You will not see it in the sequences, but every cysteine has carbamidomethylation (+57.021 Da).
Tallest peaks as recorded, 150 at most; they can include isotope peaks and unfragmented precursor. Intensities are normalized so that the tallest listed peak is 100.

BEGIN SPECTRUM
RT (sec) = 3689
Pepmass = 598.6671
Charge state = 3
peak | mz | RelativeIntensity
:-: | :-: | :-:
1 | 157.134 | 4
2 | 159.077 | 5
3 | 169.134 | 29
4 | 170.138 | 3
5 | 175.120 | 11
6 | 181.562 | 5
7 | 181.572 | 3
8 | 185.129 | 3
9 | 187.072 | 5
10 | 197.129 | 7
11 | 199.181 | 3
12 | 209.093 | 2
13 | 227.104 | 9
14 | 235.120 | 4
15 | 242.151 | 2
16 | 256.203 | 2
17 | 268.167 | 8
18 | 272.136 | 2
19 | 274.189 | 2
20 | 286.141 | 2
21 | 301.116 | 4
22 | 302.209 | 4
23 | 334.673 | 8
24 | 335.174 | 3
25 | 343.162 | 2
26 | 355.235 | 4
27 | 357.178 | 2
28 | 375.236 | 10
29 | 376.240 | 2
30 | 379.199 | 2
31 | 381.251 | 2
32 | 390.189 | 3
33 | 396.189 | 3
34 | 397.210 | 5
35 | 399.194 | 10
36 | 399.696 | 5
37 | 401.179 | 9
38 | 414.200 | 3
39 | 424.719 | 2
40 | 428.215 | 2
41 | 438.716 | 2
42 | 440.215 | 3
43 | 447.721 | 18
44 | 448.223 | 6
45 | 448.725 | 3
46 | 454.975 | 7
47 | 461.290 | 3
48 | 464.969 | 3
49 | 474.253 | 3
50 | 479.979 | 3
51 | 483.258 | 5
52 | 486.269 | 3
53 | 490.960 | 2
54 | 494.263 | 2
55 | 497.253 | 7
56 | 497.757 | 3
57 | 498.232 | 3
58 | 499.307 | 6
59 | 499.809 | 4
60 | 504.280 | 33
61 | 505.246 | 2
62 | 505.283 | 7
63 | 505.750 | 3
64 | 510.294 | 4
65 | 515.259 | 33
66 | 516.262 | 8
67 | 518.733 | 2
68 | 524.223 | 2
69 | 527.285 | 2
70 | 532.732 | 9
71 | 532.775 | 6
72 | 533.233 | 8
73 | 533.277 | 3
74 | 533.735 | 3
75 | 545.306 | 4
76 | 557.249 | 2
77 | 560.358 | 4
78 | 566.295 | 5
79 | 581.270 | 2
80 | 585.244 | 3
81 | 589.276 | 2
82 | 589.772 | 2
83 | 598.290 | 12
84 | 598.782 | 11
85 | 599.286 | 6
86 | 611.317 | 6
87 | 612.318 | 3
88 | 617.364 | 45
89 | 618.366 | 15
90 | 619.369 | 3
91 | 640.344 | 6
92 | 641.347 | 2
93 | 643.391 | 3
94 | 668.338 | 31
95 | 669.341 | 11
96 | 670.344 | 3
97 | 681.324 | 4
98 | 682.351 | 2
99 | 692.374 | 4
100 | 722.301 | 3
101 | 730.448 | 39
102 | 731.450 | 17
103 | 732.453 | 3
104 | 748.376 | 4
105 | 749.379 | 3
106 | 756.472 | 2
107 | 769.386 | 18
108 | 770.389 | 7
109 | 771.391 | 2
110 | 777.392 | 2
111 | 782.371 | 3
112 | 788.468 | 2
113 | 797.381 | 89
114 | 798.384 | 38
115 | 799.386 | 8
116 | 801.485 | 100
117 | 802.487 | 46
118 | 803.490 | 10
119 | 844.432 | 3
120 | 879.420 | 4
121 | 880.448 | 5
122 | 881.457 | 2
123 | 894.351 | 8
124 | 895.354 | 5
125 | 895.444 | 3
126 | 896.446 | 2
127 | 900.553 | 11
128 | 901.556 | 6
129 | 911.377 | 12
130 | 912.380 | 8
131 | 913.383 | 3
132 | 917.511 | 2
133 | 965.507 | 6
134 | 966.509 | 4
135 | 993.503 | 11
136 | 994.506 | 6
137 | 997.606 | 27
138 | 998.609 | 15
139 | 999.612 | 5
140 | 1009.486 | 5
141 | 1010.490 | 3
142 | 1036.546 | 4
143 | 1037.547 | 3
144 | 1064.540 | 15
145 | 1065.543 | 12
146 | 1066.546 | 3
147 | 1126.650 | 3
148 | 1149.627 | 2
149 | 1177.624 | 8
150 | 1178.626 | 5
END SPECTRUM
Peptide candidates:
1. DREPK(ac)EPVALIETVR - secure, 99%
Mods: acetylation on K5
Elemental formula: C78H132N22O26
Calculated monoisotopic mass: 1792.9683 Da
Error: +6.2 ppm
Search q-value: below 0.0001
Organism: Saccharomyces cerevisiae
Precursor neutral mass: 1792.979 Da
Fragment ions: 157.134 internal-AL-CO | 169.134 internal-PV-CO | 170.138 internal-PV-CO iso1 | 175.120 y1 | 185.129 internal-AL | 197.129 internal-PV | 209.093 internal-EP-H2O | 227.104 internal-EP | 268.167 internal-PK(ac) | 272.136 b2 | 274.189 y2 | 334.673 b5++ | 335.174 b5++ iso1 | 375.236 y3 | 376.240 y3 iso1 | 379.199 internal-EPK(ac)-H2O | 381.251 internal-PVAL | 390.189 b6-H2O++ | 397.210 internal-EPK(ac) | 399.194 b6++ | 399.696 b6++ iso1 | 401.179 b3 | 438.716 b7-H2O++ | 447.721 b7++ | 448.223 b7++ iso1 | 448.725 b7++ iso2 | 486.269 y4-H2O | 494.263 internal-PK(ac)EP | 497.253 b8++ | 497.757 b8++ iso1 | 498.232 b4 | 499.307 y9++ | 499.809 y9++ iso1 | 504.280 y4 | 505.283 y4 iso1 | 532.775 b9++ | 533.277 b9++ iso1 | 617.364 y5 | 618.366 y5 iso1 | 619.369 y5 iso2 | 640.344 a5 | 641.347 a5 iso1 | 668.338 b5 | 669.341 b5 iso1 | 670.344 b5 iso2 | 730.448 y6 | 731.450 y6 iso1 | 732.453 y6 iso2 | 769.386 a6 | 770.389 a6 iso1 | 771.391 a6 iso2 | 797.381 b6 | 798.384 b6 iso1 | 799.386 b6 iso2 | 801.485 y7 | 802.487 y7 iso1 | 803.490 y7 iso2 | 900.553 y8 | 901.556 y8 iso1 | 965.507 a8 | 966.509 a8 iso1 | 993.503 b8 | 994.506 b8 iso1 | 997.606 y9 | 998.609 y9 iso1 | 999.612 y9 iso2 | 1036.546 a9 | 1037.547 a9 iso1 | 1064.540 b9 | 1065.543 b9 iso1 | 1066.546 b9 iso2 | 1126.650 y10 | 1149.627 a10 | 1177.624 b10 | 1178.626 b10 iso1

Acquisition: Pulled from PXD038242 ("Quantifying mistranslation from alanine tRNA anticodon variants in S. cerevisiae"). The sample was sourced from Saccharomyces cerevisiae. Conditions of this sample: material: cells; medium: medium lacking leucine and uracil. The digest was prepared with trypsin. MS instrument: Orbitrap Eclipse | fragmentation: HCD.